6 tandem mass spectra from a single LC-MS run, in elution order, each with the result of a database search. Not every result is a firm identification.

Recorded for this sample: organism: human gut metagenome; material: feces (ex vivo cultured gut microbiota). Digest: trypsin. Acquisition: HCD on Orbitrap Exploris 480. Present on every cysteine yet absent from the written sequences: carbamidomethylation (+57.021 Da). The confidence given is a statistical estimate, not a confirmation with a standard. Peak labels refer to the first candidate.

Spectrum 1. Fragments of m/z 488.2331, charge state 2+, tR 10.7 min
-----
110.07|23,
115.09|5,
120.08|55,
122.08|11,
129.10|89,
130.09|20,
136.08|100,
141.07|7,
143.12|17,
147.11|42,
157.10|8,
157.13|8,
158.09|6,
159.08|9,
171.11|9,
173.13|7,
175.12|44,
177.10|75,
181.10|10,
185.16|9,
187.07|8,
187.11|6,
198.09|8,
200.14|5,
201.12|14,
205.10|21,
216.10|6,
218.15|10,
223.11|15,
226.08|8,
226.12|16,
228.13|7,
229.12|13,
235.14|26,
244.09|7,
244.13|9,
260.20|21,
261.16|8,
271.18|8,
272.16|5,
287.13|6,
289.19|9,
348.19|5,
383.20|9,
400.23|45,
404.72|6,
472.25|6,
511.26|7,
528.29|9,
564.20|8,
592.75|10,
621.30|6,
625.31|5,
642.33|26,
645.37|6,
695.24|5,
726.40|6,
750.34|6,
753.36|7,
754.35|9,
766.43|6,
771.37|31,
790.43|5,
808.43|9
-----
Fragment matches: 175.12 (y1 +R); 400.23 (y3 +PQ); 528.29 (y4 +Q); 642.33 (y5 +N); 771.37 (y6 +E); 205.10 (b2 +GF); 158.09 (y1-NH3); 383.20 (y3-NH3); 511.26 (y4-NH3); 625.31 (y5-NH3); 753.36 (y6-H2O); 754.35 (y6-NH3); 177.10 (a2); 120.08 (imm F)
Best hit: GFENQPQR [fairly high, 90%]

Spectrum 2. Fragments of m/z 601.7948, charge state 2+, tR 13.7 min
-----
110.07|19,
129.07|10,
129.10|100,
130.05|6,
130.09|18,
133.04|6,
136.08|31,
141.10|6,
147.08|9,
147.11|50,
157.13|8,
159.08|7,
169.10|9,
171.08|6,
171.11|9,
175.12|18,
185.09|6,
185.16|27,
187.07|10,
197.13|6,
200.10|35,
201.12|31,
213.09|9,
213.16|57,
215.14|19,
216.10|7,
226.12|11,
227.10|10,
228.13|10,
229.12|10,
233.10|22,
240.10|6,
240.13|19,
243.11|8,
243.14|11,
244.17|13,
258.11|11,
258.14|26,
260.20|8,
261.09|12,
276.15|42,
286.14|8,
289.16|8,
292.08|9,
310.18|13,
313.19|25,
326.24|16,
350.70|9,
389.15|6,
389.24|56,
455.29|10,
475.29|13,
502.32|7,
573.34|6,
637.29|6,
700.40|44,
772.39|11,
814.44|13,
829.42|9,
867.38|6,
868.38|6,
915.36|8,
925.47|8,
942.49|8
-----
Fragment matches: 147.11 (y1 +K); 260.20 (y2 +L); 475.29 (y4 +SQ); 700.40 (y6 +PQ); 350.70 (y6++); 814.44 (y7 +N); 942.49 (y8 +Q); 261.09 (b2 +ME); 389.15 (b3 +Q); 129.10 (y1-H2O); 130.09 (y1-NH3); 925.47 (y8-NH3); 233.10 (a2)
Best hit: MEQNPQSQLK [fairly high, 90%]

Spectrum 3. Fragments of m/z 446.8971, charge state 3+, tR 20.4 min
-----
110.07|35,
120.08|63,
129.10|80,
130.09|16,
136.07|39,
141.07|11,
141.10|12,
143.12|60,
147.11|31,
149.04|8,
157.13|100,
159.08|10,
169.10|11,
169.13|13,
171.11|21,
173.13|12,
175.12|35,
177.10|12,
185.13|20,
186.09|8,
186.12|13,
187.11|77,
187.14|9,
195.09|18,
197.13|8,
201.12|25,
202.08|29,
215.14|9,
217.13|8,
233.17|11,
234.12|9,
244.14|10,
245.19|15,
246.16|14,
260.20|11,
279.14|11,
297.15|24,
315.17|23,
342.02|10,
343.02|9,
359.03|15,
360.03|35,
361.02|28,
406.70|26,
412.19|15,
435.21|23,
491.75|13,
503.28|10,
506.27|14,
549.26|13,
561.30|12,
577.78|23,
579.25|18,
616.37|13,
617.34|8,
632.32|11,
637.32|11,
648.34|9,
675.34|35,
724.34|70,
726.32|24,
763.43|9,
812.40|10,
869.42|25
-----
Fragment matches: none
Best hit: no confident match

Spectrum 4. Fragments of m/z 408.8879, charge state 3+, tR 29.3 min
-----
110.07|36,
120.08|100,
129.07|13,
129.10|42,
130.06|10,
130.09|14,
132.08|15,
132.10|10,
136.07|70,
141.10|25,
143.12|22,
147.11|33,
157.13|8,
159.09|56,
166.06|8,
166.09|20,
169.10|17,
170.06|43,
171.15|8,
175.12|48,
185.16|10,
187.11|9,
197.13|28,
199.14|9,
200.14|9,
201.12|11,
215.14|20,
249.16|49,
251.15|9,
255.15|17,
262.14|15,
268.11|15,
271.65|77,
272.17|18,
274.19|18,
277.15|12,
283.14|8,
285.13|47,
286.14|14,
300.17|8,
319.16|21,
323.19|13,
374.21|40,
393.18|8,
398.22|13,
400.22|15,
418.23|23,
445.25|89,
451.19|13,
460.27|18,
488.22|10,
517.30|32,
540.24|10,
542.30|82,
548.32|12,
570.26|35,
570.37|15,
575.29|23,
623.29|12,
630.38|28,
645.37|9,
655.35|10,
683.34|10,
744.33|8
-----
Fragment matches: 175.12 (y1 +R); 374.21 (y3 +AQ); 445.25 (y4 +A); 542.30 (y5 +P); 271.65 (y5++); 285.13 (b2 +FH); 398.22 (b3 +L); 570.26 (b5 +DG); 110.07 (imm H); 120.08 (imm F)
Best hit: FHLDGIPAAQR [high, 98%]

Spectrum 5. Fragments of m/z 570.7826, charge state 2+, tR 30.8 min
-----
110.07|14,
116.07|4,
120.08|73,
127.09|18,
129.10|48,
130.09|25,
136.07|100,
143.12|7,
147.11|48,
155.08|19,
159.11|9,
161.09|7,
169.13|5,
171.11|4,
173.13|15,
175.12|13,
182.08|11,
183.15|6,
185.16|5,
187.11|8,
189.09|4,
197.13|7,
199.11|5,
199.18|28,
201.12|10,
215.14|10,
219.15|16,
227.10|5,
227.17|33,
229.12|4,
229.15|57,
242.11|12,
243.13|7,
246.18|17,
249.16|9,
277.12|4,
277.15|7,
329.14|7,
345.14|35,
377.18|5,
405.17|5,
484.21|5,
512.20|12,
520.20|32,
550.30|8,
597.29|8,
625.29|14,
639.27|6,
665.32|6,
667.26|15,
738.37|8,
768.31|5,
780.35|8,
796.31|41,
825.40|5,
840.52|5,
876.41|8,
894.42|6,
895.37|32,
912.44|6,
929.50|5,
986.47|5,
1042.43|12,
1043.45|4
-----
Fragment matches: 147.11 (y1 +K); 246.18 (y2 +V); 405.17 (b3 +EM[Oxidation]K); 520.20 (b4 +D); 780.35 (b6 +IF); 895.37 (b7 +D); 129.10 (y1-H2O); 130.09 (y1-NH3); 229.15 (y2-NH3); 377.18 (a3); 120.08 (imm F)
Best hit: EM[Oxidation]KDIFDVK [low, 50%] / something unlisted [low, 50%]

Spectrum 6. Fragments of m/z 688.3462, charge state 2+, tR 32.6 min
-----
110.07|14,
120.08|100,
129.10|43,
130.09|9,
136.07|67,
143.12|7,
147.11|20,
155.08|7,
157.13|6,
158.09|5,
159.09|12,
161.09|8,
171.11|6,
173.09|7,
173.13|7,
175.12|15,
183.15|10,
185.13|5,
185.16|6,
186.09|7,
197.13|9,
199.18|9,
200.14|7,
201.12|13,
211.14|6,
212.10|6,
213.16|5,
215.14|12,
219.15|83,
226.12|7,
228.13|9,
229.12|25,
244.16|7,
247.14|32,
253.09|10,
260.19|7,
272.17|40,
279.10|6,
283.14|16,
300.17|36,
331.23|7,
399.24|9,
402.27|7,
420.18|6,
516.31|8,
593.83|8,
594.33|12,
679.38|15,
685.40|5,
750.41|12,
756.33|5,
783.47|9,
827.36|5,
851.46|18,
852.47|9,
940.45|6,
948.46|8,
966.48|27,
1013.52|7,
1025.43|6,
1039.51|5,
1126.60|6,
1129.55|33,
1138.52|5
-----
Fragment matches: none
Best hit: no peptide assigned